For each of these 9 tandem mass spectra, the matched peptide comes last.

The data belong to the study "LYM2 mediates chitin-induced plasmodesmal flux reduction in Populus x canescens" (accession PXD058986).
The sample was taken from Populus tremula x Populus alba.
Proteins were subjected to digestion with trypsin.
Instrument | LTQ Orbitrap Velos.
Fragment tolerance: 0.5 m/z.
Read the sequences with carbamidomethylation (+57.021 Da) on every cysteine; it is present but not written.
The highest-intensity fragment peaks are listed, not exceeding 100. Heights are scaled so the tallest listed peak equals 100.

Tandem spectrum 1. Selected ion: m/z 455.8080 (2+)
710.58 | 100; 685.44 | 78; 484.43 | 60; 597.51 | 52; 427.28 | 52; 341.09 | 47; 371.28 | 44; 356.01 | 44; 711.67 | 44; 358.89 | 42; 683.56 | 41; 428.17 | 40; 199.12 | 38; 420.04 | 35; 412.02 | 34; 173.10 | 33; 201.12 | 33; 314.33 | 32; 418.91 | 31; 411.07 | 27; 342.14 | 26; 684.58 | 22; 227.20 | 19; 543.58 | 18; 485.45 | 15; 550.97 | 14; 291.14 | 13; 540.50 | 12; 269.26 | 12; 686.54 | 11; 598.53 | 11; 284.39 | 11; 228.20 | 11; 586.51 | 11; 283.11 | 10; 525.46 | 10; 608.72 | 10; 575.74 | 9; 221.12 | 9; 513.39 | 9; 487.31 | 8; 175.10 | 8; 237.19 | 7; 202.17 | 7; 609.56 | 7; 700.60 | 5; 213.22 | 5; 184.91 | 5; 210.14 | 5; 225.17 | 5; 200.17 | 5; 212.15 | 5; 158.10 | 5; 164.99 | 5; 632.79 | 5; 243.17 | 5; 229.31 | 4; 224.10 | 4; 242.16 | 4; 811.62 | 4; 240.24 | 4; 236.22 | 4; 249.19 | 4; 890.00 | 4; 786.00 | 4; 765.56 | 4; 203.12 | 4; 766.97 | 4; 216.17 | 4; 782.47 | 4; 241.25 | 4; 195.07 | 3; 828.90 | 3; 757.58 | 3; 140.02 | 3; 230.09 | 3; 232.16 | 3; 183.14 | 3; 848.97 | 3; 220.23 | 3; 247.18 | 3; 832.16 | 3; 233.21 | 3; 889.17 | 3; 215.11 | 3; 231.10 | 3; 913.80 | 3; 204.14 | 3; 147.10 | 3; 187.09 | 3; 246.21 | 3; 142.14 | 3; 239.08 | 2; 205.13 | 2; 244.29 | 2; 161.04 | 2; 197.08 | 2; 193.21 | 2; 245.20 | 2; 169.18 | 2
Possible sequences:
1. TVLIIPVR: highly likely
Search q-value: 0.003
What each peak is: a2 (173.10), y1 (175.10), b2-H2O (183.14), b2 (201.12), b3 (314.33), y6++ (356.01), y3 (371.28), b4 (427.28), y4 (484.43), y4 M+1 (485.45), b5 (540.50), y5 (597.51), y5 M+1 (598.53), y6 (710.58), y6 M+1 (711.67)

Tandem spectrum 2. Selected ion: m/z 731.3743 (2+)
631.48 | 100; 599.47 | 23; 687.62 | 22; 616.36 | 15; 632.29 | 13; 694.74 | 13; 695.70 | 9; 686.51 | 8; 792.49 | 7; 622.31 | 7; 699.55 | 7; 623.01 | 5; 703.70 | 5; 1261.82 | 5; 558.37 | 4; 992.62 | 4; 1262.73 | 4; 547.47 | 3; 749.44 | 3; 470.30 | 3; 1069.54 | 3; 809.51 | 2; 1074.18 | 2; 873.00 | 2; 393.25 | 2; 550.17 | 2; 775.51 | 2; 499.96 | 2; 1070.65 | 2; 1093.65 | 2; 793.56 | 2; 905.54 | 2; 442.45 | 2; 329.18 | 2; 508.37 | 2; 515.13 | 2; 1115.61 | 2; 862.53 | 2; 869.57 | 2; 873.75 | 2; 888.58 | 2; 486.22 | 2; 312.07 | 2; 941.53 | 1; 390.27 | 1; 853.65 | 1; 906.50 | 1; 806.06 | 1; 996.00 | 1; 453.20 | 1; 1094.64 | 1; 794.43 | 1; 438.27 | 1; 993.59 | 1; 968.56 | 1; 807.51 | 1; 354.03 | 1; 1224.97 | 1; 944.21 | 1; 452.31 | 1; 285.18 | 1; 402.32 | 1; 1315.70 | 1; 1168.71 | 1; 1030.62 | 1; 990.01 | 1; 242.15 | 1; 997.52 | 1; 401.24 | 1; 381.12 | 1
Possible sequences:
1. TVPATSLHFDVM[+15.9949]K: almost certain
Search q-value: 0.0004
What each peak is: y3 (393.25), b5 (470.30), y9++ (547.47), y11++ (631.48), y6-NH3 (775.51), y6 (792.49), y6 M+1 (793.56), y7 (905.54), y7 M+1 (906.50), y8 (992.62), y8 M+1 (993.59), b10 (1069.54), b10 M+1 (1070.65), y9 (1093.65), y9 M+1 (1094.64), y11 (1261.82), y11 M+1 (1262.73)

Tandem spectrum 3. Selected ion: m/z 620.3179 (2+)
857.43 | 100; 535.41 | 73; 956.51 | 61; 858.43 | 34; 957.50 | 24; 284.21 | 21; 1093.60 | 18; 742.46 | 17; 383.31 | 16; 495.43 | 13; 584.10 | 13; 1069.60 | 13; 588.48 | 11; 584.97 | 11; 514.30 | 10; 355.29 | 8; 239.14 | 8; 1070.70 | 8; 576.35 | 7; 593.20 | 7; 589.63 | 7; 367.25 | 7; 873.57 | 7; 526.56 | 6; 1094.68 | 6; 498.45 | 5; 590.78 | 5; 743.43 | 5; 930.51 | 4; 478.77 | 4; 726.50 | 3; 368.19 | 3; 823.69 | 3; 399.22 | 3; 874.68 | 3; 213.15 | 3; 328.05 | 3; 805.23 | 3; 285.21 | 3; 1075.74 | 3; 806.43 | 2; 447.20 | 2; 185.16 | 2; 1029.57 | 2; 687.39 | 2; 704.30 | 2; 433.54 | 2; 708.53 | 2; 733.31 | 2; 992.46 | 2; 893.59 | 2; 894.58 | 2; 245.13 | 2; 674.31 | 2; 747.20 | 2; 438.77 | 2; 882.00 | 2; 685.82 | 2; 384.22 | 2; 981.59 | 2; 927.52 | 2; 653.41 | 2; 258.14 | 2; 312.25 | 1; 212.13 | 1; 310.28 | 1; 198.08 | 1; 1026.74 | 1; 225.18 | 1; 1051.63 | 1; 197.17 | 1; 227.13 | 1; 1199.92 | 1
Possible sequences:
1. GLLVDDIM[+15.9949]GYK: almost certain
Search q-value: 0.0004
What each peak is: b3 (284.21), y2 (310.28), a4 (355.29), y3 (367.25), b4 (383.31), b4 M+1 (384.22), y8++ (478.77), b5 (498.45), y4 (514.30), y9++ (535.41), b7-H2O (708.53), b7 (726.50), y6 (742.46), y6 M+1 (743.43), y7 (857.43), y7 M+1 (858.43), b8 (873.57), b8 M+1 (874.68), b9 (930.51), y8 (956.51), y8 M+1 (957.50), y9 (1069.60), y9 M+1 (1070.70), b10 (1093.60), b10 M+1 (1094.68)

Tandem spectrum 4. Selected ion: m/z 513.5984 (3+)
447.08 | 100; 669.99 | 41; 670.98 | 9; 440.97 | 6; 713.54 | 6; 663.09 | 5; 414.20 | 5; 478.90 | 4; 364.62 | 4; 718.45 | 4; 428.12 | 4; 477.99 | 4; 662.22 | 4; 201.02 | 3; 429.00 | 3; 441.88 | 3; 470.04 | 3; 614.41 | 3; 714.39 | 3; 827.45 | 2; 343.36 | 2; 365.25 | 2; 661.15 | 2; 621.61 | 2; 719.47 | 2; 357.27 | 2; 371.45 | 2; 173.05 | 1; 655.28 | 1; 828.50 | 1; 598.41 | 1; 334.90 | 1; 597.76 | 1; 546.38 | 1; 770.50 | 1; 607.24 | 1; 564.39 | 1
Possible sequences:
1. LSPNTDGIHIENTK: highly likely
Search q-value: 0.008
What each peak is: b2 (201.02), b7++ (343.36), y12+++ (447.08), y12++ (669.99), y13++ (713.54)

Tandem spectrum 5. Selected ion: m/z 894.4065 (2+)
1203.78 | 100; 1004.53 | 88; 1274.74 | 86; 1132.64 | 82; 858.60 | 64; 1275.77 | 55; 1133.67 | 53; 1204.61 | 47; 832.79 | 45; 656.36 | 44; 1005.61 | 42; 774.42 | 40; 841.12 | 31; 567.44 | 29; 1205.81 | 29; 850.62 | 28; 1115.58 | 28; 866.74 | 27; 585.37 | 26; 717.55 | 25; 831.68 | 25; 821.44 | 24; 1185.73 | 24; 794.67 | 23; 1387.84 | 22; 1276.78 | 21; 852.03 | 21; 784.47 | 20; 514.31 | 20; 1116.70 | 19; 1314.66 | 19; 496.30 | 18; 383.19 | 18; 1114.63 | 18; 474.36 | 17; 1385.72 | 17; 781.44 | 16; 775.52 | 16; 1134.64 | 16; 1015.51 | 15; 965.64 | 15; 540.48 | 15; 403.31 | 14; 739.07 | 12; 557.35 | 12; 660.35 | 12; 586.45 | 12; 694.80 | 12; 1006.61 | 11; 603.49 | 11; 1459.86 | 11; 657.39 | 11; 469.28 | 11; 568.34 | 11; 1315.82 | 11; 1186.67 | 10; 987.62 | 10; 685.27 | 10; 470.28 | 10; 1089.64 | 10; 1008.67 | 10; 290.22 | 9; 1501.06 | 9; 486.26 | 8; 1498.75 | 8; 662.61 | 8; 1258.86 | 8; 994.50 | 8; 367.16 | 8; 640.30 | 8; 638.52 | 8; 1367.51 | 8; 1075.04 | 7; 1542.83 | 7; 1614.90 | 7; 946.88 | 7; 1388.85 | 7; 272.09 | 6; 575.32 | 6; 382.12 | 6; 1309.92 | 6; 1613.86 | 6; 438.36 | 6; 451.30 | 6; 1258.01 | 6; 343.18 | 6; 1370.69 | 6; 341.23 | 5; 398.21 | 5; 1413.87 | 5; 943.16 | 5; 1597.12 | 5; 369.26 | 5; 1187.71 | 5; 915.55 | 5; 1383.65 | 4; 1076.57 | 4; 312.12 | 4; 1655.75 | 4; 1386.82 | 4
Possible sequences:
1. EAEALAAQDDGGGEALDR: almost certain
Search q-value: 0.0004
What each peak is: y2 (290.22), b3-H2O (312.12), b4-H2O (383.19), y3 (403.31), y4 (474.36), a5 (486.26), b5-H2O (496.30), b5 (514.31), a6 (557.35), b6-H2O (567.44), b6-H2O M+1 (568.34), b6 (585.37), b6 M+1 (586.45), y5 (603.49), b7-H2O (638.52), b7 (656.36), b7 M+1 (657.39), y6 (660.35), y14++ (694.80), y7 (717.55), y8 (774.42), y8 M+1 (775.52), b8 (784.47), y16++ (794.67), y10-NH3 (987.62), y10 (1004.53), y10 M+1 (1005.61), y11-H2O (1114.63), y11-NH3 (1115.58), y11-NH3 M+1 (1116.70), y11 (1132.64), y11 M+1 (1133.67), b13 (1185.73), b13 M+1 (1186.67), y12 (1203.78), y12 M+1 (1204.61), y13 (1274.74), y13 M+1 (1275.77), b14 (1314.66), b14 M+1 (1315.82), y14-NH3 (1370.69), b15 (1385.72), b15 M+1 (1386.82), y14 (1387.84), y14 M+1 (1388.85), b16 (1498.75), b17 (1613.86), b17 M+1 (1614.90)

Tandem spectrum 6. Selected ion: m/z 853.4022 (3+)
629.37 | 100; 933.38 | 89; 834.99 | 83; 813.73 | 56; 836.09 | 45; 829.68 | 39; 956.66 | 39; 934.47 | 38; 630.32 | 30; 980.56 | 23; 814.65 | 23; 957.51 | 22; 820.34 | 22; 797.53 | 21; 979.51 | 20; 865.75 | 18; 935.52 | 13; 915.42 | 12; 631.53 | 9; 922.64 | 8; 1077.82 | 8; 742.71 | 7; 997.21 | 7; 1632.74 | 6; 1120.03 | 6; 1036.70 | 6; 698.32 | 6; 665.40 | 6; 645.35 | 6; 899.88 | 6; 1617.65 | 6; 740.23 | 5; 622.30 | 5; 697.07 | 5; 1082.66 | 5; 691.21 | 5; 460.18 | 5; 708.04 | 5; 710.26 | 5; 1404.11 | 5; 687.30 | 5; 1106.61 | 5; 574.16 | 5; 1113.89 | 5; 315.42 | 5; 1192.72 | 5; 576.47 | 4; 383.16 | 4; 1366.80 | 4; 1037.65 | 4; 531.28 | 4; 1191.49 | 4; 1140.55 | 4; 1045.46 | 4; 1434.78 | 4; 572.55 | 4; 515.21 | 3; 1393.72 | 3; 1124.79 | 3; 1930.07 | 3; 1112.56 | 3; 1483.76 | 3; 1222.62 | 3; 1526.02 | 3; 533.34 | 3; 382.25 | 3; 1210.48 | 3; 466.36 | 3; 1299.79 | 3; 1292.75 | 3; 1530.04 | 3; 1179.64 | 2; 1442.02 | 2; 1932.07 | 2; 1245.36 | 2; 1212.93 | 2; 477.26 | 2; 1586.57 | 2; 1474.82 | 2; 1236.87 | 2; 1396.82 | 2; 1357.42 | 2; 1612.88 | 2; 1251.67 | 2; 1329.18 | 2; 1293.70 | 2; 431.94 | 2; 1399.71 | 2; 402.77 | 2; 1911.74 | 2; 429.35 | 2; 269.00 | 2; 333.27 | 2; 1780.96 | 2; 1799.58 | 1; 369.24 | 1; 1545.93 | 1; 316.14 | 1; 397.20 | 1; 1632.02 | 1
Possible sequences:
1. M[+15.9949]VDDDVEIPDEELNVSIPGAATGR: highly likely
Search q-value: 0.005
What each peak is: y3 (333.27), b4 (477.26), b5-H2O (574.16), y7 (629.37), y7 M+1 (630.32), b6 (691.21), y16++ (813.73), b7 (820.34), y9 (829.68), b15++ (865.75), b16-H2O++ (899.88), b8-H2O (915.42), b8 (933.38), b17-H2O++ (956.66), b23++ (1192.72)

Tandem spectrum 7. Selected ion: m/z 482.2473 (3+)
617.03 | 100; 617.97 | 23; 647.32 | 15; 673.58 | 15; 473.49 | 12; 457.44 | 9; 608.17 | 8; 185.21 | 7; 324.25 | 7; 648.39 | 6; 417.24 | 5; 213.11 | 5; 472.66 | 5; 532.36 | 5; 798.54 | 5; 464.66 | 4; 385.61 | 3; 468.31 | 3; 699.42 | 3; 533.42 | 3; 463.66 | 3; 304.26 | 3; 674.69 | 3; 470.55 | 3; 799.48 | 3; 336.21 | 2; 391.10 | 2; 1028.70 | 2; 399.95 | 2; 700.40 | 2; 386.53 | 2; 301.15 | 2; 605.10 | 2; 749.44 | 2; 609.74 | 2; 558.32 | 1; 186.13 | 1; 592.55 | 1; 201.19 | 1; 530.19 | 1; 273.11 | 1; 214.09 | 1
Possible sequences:
1. VINKEDVDDIER: almost certain
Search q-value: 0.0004
What each peak is: a2 (185.21), b2 (213.11), y2 (304.26), y5++ (324.25), b7++ (399.95), y3 (417.24), b8++ (457.44), y4 (532.36), y10-H2O++ or y10-NH3++ (608.17), y10++ (617.03), y5 (647.32), y5 M+1 (648.39), y11++ (673.58), b6 (699.42), b6 M+1 (700.40), b7 (798.54), b7 M+1 (799.48)

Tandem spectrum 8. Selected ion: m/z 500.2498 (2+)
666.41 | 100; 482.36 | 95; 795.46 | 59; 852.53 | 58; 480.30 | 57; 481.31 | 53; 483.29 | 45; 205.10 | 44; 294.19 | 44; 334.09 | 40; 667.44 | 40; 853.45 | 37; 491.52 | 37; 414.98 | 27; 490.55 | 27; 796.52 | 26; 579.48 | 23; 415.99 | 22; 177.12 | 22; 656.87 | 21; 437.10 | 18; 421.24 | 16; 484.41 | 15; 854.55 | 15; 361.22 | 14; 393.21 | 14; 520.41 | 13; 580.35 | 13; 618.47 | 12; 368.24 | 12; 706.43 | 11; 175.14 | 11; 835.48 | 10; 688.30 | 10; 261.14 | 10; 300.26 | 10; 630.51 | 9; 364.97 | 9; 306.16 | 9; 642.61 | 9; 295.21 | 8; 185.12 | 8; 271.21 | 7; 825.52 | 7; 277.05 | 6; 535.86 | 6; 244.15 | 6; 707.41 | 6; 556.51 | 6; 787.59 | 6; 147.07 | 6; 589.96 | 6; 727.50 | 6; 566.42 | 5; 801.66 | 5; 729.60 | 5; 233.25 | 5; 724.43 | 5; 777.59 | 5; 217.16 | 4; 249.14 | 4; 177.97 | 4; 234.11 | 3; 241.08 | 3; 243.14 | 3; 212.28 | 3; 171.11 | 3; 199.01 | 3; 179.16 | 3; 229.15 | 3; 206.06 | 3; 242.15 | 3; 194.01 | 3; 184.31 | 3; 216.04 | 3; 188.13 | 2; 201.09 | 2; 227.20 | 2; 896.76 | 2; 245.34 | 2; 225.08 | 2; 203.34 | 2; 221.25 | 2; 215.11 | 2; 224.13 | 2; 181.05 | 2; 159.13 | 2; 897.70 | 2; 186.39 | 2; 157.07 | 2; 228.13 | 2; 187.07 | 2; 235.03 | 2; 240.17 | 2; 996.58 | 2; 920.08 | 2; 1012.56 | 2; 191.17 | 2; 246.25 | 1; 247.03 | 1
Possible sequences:
1. FGESVWFK: almost certain
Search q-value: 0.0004
What each peak is: y1 (147.07), imm. W (159.13), a2 (177.12), b2 (205.10), y2 (294.19), a3 (306.16), b3 (334.09), a4 (393.21), b4 (421.24), y3 (480.30), p-H2O++ (491.52), b5 (520.41), y4 (579.48), y5 (666.41), y5 M+1 (667.44), b6-H2O (688.30), b6 (706.43), b6 M+1 (707.41), y6 (795.46), y6 M+1 (796.52), y7-NH3 or b7-H2O (835.48), y7 (852.53)

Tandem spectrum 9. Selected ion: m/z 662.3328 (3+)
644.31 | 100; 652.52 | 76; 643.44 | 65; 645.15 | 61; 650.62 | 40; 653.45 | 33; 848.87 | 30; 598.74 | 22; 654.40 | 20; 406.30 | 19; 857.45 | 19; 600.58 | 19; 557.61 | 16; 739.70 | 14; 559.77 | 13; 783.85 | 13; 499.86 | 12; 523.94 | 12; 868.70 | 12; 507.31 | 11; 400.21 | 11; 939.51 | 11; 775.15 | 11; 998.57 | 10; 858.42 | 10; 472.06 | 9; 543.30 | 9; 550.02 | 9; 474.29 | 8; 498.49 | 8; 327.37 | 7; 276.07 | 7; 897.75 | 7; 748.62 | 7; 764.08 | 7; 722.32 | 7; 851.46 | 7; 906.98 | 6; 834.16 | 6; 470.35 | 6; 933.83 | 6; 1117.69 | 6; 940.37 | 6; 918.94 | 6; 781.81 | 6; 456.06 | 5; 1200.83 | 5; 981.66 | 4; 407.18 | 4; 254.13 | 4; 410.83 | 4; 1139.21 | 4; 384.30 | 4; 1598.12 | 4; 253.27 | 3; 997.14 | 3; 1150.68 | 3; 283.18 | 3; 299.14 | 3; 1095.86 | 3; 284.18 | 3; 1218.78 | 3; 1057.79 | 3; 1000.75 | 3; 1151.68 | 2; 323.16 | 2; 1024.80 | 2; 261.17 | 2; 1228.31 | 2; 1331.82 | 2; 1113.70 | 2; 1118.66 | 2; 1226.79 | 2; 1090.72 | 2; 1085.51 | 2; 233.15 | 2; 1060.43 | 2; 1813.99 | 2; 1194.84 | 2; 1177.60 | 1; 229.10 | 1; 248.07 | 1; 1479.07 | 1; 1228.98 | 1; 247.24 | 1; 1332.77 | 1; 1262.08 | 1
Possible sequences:
1. ATVFATDNILATLM[+15.9949]CATR: almost certain
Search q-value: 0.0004
What each peak is: y2 (276.07), y6++ (384.30), y8++ (470.35), y4 (507.31), b10++ (523.94), b11++ (559.77), y13-H2O++ or b14++ (739.70), y13++ (748.62), y14-H2O++ (775.15), y14++ (783.85), y15-H2O++ or y15-NH3++ (848.87), y7-NH3 (851.46), y15++ (857.45), y7 (868.70), y16++ (906.98), y8 (939.51), y8 M+1 (940.37), b11 (1117.69), b11 M+1 (1118.66), b12 (1218.78), b13 (1331.82), b13 M+1 (1332.77)